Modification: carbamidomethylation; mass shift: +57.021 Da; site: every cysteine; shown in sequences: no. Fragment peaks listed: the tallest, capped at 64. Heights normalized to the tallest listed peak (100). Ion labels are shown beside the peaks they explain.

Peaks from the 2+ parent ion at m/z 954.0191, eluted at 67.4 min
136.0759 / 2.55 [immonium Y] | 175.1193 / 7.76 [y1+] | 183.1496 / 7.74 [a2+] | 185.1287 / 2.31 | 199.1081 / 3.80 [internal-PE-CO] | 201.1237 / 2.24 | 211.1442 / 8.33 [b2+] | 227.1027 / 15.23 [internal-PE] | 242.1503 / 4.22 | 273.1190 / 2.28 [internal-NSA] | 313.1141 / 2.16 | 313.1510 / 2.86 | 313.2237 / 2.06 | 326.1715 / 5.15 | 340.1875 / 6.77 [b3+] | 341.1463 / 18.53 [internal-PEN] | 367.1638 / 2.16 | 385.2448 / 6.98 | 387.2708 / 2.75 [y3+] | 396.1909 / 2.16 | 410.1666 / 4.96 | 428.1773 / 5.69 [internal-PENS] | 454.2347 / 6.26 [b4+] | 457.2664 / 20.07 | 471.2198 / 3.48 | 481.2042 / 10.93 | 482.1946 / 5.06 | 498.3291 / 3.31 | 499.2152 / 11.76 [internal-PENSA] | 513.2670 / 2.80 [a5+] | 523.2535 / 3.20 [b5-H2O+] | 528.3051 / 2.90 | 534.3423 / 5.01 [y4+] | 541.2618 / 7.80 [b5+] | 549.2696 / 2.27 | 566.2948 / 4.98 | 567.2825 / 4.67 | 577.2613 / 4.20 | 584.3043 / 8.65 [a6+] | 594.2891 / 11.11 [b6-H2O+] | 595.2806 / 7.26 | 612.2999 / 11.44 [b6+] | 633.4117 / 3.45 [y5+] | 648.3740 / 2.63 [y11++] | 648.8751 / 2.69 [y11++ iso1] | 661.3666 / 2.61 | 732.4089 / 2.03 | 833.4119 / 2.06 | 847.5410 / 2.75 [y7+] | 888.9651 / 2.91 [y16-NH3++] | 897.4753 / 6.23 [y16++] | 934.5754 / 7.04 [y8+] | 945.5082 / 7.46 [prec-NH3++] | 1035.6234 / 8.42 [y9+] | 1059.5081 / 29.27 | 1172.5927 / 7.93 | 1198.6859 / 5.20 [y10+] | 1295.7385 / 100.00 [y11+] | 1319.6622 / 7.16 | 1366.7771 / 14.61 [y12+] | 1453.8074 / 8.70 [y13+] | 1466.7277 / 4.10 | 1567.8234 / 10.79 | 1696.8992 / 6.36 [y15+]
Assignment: LPENSAPYTSTIVFLVR
Confidence: 0.99
Other contenders: nothing close
Mods: none; Chemical formula: C88H139N21O26; Theoretical neutral mass: 1906.0200 Da; Mass error: +1.9 ppm; Intensity explained: 66%; Protein match: Sulfate ABC transporter substrate-binding protein (GPY51_06880, A0A6L9JIC0); Protein positions: 107-123; Species: Photorhabdus laumondii; Neutral mass: 1906.024 Da; Order not shown by the fragments: T11-I12, L15-V16
Probably mixed in: ALGVTFFLPEGDQISASR (2+), giving 185.1287 -> b2+ | 242.1503 -> b3+ | 661.3666 -> y6+ | 833.4119 -> y8+ | 1059.5081 -> y10+ | 1172.5927 -> y11+ | 1319.6622 -> y12+ | 1466.7277 -> y13+

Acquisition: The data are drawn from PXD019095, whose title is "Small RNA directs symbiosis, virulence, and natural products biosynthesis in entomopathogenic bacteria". The material is from Photorhabdus laumondii. Protein digestion was performed with trypsin. The measurements were made on Q Exactive.